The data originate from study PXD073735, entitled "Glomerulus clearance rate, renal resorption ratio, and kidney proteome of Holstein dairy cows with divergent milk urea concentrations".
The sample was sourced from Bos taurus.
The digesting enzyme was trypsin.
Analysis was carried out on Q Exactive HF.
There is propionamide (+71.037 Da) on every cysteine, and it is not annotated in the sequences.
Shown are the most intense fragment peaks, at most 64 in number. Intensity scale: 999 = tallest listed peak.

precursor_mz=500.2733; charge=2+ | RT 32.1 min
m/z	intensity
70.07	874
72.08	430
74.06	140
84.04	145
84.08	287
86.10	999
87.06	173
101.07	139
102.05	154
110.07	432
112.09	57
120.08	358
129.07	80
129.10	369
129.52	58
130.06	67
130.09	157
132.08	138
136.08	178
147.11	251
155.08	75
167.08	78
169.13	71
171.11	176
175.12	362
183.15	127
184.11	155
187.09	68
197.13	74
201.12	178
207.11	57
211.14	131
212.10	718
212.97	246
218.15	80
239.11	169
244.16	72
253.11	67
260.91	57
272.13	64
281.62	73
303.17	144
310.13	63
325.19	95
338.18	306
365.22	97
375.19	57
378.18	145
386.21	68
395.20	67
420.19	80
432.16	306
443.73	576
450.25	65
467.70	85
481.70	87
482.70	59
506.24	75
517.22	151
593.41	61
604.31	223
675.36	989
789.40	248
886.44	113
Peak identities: 175.12: y1+, 303.17: y2+, 450.25: y3+, 675.36: y5+, 338.18: y5++, 789.40: y6+, 395.20: y6++, 886.44: y7+, 443.73: y7++, 211.14: b2+, 325.19: b3+, 183.15: a2+, 184.11: PN-CO internal, 212.10: PN internal, 70.07: immonium P, 84.04: immonium Q-NH3, 86.10: immonium L/I, 87.06: immonium N, 101.07: immonium Q, 112.09: immonium R-NH3, 120.08: immonium F
Proposed sequence: IPNPQFQR (99%)
PTMs: none; Chemical formula: C45H70N14O12; Cleavages seen: 6 of 7; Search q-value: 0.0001; From protein: X-ray repair cross-complementing protein 5 (XRCC5, A0AAA9T9H6); Position in protein: 482-489; Protein's organism: Bos taurus; Observed mass: 998.532 Da